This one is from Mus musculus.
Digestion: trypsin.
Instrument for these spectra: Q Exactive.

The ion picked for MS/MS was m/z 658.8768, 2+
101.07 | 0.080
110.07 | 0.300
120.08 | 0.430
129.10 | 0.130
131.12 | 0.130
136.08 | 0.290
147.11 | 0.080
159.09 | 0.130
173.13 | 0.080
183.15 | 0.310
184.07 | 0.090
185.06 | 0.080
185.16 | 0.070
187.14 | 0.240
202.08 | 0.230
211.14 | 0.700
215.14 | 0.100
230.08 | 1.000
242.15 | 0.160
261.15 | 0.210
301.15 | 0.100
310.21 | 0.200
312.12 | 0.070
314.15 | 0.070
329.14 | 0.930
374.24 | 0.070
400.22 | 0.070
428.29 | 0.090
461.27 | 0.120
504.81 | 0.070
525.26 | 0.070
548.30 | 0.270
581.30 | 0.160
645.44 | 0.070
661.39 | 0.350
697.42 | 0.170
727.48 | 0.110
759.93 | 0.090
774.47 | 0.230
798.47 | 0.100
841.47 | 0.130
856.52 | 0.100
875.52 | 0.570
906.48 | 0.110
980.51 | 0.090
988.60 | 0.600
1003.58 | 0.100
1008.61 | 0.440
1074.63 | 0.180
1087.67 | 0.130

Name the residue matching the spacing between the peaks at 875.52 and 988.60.
The step is 113.08; leucine or isoleucine (L/I) has residue mass 113.08 and matches it.

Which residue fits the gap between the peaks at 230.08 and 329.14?
The observed gap, 99.06, agrees with the residue mass of valine (V), 99.07.

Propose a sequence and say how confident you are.
NDVLTLLSSINK
Confidence in the match: 99%

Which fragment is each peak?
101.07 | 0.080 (n/a)
110.07 | 0.300 (n/a)
120.08 | 0.430 (n/a)
129.10 | 0.130 (y1-H2O)
131.12 | 0.130 (n/a)
136.08 | 0.290 (n/a)
147.11 | 0.080 (y1)
159.09 | 0.130 (n/a)
173.13 | 0.080 (n/a)
183.15 | 0.310 (n/a)
184.07 | 0.090 (n/a)
185.06 | 0.080 (n/a)
185.16 | 0.070 (n/a)
187.14 | 0.240 (internal LT-CO)
202.08 | 0.230 (a2)
211.14 | 0.700 (n/a)
215.14 | 0.100 (internal LT)
230.08 | 1.000 (b2)
242.15 | 0.160 (n/a)
261.15 | 0.210 (y2)
301.15 | 0.100 (a3)
310.21 | 0.200 (n/a)
312.12 | 0.070 (b3-NH3)
314.15 | 0.070 (n/a)
329.14 | 0.930 (b3)
374.24 | 0.070 (y3)
400.22 | 0.070 (n/a)
428.29 | 0.090 (n/a)
461.27 | 0.120 (y4)
504.81 | 0.070 (n/a)
525.26 | 0.070 (b5-H2O)
548.30 | 0.270 (y5)
581.30 | 0.160 (n/a)
645.44 | 0.070 (n/a)
661.39 | 0.350 (y6)
697.42 | 0.170 (n/a)
727.48 | 0.110 (n/a)
759.93 | 0.090 (n/a)
774.47 | 0.230 (y7)
798.47 | 0.100 (n/a)
841.47 | 0.130 (n/a)
856.52 | 0.100 (n/a)
875.52 | 0.570 (y8)
906.48 | 0.110 (n/a)
980.51 | 0.090 (n/a)
988.60 | 0.600 (y9)
1003.58 | 0.100 (n/a)
1008.61 | 0.440 (n/a)
1074.63 | 0.180 (n/a)
1087.67 | 0.130 (y10)

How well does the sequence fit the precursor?
The m/z should be 658.8746 in theory, so the error is +3.3 ppm.

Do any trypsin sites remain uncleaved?
Missed cleavages: none.

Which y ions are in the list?
y1, y2, y3, y4, y5, y6, y7, y8, y9 and y10.

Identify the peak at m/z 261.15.
m/z 261.15 is y2: the last 2 residues (NK), charge 1+.